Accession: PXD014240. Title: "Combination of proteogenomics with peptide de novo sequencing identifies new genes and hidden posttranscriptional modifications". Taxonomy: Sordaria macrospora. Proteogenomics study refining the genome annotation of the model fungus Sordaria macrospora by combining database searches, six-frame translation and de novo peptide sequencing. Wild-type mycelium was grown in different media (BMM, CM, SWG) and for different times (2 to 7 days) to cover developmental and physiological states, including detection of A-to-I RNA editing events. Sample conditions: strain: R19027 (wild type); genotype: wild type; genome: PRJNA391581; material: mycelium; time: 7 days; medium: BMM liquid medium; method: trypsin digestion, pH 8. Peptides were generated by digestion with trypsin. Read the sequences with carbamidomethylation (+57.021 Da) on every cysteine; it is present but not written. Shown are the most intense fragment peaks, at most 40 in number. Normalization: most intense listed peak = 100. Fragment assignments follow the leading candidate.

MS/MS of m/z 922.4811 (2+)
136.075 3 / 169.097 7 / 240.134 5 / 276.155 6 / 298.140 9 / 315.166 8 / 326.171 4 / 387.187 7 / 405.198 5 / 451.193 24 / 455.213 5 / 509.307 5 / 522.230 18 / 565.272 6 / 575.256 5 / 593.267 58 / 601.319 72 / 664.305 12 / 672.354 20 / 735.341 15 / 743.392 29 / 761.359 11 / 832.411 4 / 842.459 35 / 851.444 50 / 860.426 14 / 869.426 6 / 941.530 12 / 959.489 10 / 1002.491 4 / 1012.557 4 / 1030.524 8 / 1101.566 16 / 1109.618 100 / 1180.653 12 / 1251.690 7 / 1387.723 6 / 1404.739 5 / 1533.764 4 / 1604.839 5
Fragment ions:
276.155	y2+
405.198	y3+
601.319	y5+
672.354	y6+
743.392	y7+
842.459	y8+
941.530	y9+
1012.557	y10+
1109.618	y11+
1180.653	y12+
1251.690	y13+
1404.739	y14+
1604.839	y16+
851.444	y17++
240.134	b3+
593.267	b6+
664.305	b7+
735.341	b8+
1002.491	b11+
1101.566	b12+
387.187	y3-H2O+
1387.723	y14-NH3+
575.256	b6-H2O+
565.272	a6+
169.097	int. AP
298.140	int. PAE
326.171	int. PVE
451.193	int. PAEH[Oxidation]
455.213	int. PVEE
509.307	int. PAVVAA
522.230	int. PAEH[Oxidation]A
Suggested sequence: AAPAEH[Oxidation]AAPAVVAAPVEEK
Chance of being right: 90%
Molecular formula: C81H130N22O27; Error: +0.0 ppm; Matched intensity: 89%; Bond coverage: 14 of 18; From protein: Uncharacterized protein (SMACR_03483, A0A8S8ZQJ9); Taxon: Sordaria macrospora; Precursor neutral mass: 1842.948 Da